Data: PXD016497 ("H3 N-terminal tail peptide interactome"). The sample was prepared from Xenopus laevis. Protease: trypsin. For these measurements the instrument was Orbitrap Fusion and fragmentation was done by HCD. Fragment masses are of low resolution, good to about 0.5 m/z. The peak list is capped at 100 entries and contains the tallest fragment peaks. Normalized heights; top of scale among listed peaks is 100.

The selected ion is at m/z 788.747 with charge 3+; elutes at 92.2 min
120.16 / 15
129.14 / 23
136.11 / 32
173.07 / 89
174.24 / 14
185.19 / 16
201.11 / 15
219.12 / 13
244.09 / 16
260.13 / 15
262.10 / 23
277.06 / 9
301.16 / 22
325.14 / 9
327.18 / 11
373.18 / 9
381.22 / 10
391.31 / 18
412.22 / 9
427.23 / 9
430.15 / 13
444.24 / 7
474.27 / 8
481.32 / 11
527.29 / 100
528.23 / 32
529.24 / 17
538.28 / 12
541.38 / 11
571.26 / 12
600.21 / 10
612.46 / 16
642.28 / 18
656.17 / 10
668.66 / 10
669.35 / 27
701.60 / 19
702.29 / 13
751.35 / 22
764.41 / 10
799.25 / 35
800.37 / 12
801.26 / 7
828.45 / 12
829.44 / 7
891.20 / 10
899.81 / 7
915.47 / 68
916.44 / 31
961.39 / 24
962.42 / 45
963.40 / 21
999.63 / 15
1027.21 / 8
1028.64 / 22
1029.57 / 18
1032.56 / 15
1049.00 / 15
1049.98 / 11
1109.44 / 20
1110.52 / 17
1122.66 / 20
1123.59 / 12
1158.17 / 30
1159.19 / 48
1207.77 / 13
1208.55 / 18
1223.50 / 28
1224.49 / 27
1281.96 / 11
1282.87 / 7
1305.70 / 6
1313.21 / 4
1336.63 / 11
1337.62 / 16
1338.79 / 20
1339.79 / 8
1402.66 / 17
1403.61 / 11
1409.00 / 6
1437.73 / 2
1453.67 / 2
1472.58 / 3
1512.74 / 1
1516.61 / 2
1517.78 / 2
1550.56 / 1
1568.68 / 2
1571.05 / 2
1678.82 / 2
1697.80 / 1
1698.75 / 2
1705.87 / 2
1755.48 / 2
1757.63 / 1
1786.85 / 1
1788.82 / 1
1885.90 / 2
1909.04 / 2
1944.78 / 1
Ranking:
1. AYQHAEVYFNLISSVDPGILK - 0.99
Modified residues: none
Chemical formula: C110H166N26O32
Matched intensity: 47%
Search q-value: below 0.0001
Measured neutral mass: 2363.219 Da
What each peak is: F immonium = 120.16, y1-H2O+ = 129.14, Y immonium = 136.11, y2+ = 260.13, y3+ = 373.18, y4-H2O+ = 412.22, y4+ = 430.15, y5+ = 527.29, y5+ M+1 = 528.23, b5+ or y11++ = 571.26, b10++ = 612.46, y6+ = 642.28, y13++ = 702.29, b7+ = 799.25, b7+ M+1 = 800.37, y8+ = 828.45, y8+ M+1 = 829.44, y9+ = 915.47, y9+ M+1 = 916.44, b8+ = 962.42, b8+ M+1 = 963.40, y10+ = 1028.64, y10+ M+1 = 1029.57, b9+ = 1109.44, b9+ M+1 = 1110.52, b10+ = 1223.50, b10+ M+1 = 1224.49, b11+ = 1336.63, y13+ = 1402.66, y13+ M+1 = 1403.61, b15-NH3+ = 1705.87